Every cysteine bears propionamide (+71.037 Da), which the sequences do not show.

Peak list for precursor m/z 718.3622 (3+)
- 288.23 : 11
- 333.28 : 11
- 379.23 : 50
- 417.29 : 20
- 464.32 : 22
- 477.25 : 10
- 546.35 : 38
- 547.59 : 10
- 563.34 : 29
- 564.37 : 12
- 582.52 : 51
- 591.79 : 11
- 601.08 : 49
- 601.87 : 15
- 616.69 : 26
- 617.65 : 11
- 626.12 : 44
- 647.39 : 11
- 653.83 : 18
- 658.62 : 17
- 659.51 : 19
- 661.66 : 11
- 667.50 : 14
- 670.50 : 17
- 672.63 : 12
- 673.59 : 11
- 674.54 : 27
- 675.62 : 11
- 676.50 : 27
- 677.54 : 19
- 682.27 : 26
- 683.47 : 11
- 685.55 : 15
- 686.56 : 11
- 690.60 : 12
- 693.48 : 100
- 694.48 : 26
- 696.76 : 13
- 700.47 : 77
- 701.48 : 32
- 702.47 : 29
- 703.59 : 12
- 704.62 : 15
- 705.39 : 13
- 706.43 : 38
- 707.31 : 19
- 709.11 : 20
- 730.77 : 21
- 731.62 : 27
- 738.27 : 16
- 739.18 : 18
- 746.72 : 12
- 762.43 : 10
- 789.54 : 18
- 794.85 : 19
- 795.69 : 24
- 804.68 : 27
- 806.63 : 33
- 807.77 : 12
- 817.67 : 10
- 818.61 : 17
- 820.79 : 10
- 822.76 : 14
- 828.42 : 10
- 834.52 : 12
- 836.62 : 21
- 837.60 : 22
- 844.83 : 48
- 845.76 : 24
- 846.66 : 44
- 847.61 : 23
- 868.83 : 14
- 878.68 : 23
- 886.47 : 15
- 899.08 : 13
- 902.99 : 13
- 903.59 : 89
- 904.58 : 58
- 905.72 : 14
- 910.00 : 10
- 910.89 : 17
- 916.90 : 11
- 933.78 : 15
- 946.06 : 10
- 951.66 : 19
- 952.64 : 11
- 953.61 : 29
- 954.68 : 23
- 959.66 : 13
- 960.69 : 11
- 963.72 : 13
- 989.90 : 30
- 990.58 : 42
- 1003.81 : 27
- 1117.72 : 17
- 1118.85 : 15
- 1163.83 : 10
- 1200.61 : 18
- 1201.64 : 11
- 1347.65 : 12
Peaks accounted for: y2 +IR at 288.23 | y3 +E at 417.29 | y4 +E at 546.35 | y5 +F at 693.48 | y6 +L at 806.63 | y7 +F at 953.61 | y9 +PL at 1163.83 | y9^2 at 582.52 | y10^2 +S at 626.12 | y14^2 at 846.66 | y17^2 +AEN at 1003.81 | b9 at 990.58 | b11 +PL at 1200.61 | b11^2 at 601.08 | b12^2 +F at 674.54 | b14^2 +LF at 804.68 | b16^2 +EE at 933.78 | b8-NH3 at 886.47 | y15^2 or b8 at 903.59 | y5 iso1 at 694.48 | y6 iso1 at 807.77 | b11 iso1 at 1201.64
Interpretation: FAENPSAWSPLFLFEEIR
How sure: 0.99
Share of listed intensity explained: 33%
Backbone bonds with an ion: 10 of 17
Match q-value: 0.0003
Precursor neutral mass: 2152.065 Da

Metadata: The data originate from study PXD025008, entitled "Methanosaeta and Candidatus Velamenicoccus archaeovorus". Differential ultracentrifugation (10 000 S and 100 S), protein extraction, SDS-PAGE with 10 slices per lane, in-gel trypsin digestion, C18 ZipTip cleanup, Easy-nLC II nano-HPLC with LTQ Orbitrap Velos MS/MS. Sample conditions: run type: fraction series; organism: Methanosaeta and Candidatus Velamenicoccus archaeovorus (enrichment culture); material: cells; medium: methanogenic medium with limonene as carbon source; fraction: gel slice 10. Digestion: trypsin. Fragmentation: CID; instrument: LTQ Orbitrap Velos. The fragment scans are low resolution (about ±0.5 m/z).